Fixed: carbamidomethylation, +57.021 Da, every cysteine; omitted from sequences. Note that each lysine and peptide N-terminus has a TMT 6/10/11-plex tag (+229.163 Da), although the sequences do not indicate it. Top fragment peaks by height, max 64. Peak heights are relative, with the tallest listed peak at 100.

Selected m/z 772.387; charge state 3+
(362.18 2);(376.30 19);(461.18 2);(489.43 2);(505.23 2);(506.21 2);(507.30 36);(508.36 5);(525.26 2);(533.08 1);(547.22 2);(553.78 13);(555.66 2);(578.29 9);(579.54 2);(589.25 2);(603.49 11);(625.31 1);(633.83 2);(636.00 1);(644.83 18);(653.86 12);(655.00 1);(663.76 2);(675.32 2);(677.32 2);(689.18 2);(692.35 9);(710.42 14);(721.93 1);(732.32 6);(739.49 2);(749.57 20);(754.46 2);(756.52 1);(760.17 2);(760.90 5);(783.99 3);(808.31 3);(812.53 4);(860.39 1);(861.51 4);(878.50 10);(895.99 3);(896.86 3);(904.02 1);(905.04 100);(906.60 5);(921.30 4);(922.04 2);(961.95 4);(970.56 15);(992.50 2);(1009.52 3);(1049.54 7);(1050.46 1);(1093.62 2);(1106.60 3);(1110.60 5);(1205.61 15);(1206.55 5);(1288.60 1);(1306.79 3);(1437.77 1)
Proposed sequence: TWCMLQGVTMEGNAMK, probability 99%
Molecular formula: C93[13C]8H165N23[15N]2O28S4 | Monoisotopic mass: 2314.1348 Da | Share of listed intensity explained: 84% | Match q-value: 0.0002 | Source protein: Clathrin heavy chain (PAPYR_10260, A0ABQ8U846) | Position in protein: 163-178 | Taxon: Paratrimastix pyriformis | Observed mass: 2314.139 Da | Order not shown by the fragments: T1-M4, L5-Q6
Peak labels: 376.30 y1, 507.30 y2, 508.36 y2 M+1, 553.78 b7^2, 555.66 y8^2, 578.29 y3, 603.49 b8^2, 644.83 b9-18^2, 653.86 b9^2, 692.35 y4, 710.42 b10-18^2, 732.32 y5-17, 749.57 y5, 783.99 b11^2, 808.31 b4, 812.53 b12^2, 861.51 y6-17, 878.50 y6, 895.99 b14-18^2, 905.04 b14^2, 970.56 b15^2, 1009.52 y7, 1049.54 b6, 1050.46 b6 M+1, 1093.62 y8-17, 1106.60 b7, 1110.60 y8, 1205.61 b8, 1206.55 b8 M+1, 1306.79 b9

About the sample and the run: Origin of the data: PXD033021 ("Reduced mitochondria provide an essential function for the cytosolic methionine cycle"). Organism of origin: Paratrimastix pyriformis. Recorded for this sample: material: cells; tmt channels: differential centrifugation subcellular fractions (LOPIT). Digestion: trypsin. Measured on Orbitrap Fusion (CID). Expect fragment mass errors of up to 0.5 m/z.